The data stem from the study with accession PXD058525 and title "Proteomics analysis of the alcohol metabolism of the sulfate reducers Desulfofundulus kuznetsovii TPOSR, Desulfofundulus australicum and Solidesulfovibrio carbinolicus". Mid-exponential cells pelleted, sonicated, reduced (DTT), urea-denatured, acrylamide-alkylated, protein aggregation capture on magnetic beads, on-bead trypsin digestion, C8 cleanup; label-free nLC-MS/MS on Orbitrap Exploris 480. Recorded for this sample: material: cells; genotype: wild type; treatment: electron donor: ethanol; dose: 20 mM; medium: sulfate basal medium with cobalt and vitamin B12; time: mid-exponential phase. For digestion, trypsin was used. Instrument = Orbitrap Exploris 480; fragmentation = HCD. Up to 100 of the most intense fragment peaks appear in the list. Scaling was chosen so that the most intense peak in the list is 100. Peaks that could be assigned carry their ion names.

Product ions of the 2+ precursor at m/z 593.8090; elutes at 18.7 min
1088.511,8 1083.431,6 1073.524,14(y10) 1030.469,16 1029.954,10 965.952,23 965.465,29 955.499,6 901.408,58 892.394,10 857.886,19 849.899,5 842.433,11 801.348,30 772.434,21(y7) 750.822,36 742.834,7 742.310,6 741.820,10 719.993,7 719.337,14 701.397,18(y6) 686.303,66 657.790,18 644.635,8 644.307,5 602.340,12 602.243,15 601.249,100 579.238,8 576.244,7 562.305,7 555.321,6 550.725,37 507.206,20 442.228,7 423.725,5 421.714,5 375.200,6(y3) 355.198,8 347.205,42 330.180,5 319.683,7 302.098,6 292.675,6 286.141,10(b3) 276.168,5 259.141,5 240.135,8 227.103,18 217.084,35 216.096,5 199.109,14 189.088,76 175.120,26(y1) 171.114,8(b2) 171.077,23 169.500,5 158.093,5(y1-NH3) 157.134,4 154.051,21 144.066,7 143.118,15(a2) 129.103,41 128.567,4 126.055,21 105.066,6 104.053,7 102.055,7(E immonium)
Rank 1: LGDEAVNIAER [90%]
PTMs: none
Chemical formula: C49H83N15O19
Precursor mass error: +3.8 ppm
Matched intensity: 11%
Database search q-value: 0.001
Protein match: Phosphate-specific transport system accessory protein PhoU (phoU, A0A4P6HNI4)
Neutral mass: 1185.603 Da
Residues whose order the peaks leave open: V6-I8, A9-E10